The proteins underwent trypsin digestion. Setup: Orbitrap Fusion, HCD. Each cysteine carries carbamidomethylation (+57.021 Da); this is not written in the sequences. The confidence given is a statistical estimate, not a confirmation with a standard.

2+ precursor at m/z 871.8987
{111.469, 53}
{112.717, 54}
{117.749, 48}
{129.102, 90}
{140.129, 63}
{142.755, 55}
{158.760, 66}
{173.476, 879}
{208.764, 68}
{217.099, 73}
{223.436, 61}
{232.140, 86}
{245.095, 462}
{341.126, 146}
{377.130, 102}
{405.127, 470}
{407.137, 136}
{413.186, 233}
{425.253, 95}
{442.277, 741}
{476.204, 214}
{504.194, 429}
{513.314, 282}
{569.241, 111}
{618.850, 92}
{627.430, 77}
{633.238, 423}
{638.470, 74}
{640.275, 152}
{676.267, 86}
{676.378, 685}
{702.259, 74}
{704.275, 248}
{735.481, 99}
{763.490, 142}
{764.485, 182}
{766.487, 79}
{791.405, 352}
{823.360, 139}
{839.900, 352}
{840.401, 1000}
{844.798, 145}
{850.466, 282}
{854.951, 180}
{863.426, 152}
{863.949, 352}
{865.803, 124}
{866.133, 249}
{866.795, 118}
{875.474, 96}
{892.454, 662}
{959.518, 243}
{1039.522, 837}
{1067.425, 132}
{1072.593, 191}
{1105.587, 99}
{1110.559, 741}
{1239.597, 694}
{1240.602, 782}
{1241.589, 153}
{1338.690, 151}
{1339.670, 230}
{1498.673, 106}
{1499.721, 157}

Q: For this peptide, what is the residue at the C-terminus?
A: R, arginine.

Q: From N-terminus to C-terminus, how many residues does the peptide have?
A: Residues: 15.

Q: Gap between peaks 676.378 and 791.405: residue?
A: Spacing 115.027 -> aspartate (D), residue mass 115.027.

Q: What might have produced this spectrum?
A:
1) PM(+15.99)CVEAFTDYAPLGR	99%

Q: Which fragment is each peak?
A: y2 (232.14), y4 (442.28), y5 (513.31), y6 (676.38), y7 (791.41), y8 (892.45), y9 (1039.52), y10 (1110.56), y11 (1239.60), b2 (245.10), b3 (405.13), b4 (504.19), b5 (633.24), b6 (704.28), b9 (1067.43), y4-NH3 (425.25), b3-CH4SO (341.13), b5-CH4SO (569.24), b6-CH4SO (640.28), a2 (217.10), a3 (377.13), a4 (476.20), precursor-CH4SO++ (839.90), y11 isotope (1240.60)

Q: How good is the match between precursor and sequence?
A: The mass error is +1.4 ppm, as the calculated m/z is 871.8975.

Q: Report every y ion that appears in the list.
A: y2, y4, y5, y6, y7, y8, y9, y10 and y11.